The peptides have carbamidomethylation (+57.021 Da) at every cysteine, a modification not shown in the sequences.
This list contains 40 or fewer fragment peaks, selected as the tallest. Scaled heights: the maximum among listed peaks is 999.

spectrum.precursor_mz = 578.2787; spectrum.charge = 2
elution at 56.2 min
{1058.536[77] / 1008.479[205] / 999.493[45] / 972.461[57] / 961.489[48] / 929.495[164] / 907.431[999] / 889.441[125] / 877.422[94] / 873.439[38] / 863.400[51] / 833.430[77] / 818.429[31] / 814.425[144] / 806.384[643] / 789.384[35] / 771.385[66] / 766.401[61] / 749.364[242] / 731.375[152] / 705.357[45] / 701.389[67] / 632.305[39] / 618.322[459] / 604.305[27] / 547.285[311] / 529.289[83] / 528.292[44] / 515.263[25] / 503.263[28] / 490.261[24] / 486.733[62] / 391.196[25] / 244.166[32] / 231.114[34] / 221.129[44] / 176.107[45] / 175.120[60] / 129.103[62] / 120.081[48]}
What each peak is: y1 at 175.12 | y3 at 391.20 | y4 at 490.26 | y5 at 547.29 | y6 at 618.32 | y7 at 749.36 | y8 at 806.38 | y9 at 907.43 | y10 at 1008.48 | b2-H2O at 231.11 | a2 at 221.13 | F immonium at 120.08
Top hit: FTTGMAGVTDR
Confidence: very high
PTMs: none
Formula: C48H78N14O17S
Calculated monoisotopic mass: 1154.5390 Da
Matched intensity: 63%
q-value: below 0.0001
Neutral mass: 1154.543 Da
Order not shown by the fragments: T9-D10

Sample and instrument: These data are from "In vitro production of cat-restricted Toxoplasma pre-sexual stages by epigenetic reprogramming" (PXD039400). The study covers Homo sapiens and Toxoplasma gondii RH. Sample details: strain: RH AP2XII-1 mAID / AP2XI-2 mAID; material: infected human foreskin fibroblast cells; genotype: AP2XII-1 and AP2XI-2 conditional double knockdown (auxin-inducible degron); treatment: indole-3-acetic acid (AP2 depletion); time: 48 h; medium: DMEM with 10% fetal bovine serum. The protease used was trypsin. Which instrument? Q Exactive HF.